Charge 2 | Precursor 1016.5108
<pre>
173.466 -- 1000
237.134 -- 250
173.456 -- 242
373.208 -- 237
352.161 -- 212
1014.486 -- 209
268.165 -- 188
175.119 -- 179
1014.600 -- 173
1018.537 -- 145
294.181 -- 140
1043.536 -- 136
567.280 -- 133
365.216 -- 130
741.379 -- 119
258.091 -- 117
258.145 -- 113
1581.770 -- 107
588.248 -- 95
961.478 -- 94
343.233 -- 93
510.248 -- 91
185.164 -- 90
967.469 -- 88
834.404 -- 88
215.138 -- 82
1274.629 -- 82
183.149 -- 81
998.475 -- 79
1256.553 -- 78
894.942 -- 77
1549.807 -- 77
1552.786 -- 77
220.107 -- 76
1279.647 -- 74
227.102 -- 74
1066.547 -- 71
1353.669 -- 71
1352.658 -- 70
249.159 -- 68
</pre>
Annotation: [(294.18, "y2"), (365.22, "y3"), (567.28, "y5"), (1043.54, "y9"), (1279.65, "y11"), (1581.77, "y14"), (237.13, "b2"), (352.16, "b3"), (1352.66, "b12"), (1552.79, "b14"), (834.40, "b15²⁺"), (1353.67, "b12 iso1")]
Candidates:
#1 VHDVSNTHVSYLISDAFK, 99%
Mods: none | Formula: C91H138N24O29 | Monoisotopic mass: 2031.0062 Da | Share of listed intensity explained: 27% | Order taken from the database: V1-H2, S5-T7, H8-V9, S10-L12, F17-K18

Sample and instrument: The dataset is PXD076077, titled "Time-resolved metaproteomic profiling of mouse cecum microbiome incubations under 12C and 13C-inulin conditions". Digestion: trypsin. The instrument in this experiment was Orbitrap Fusion; ions were fragmented by HCD.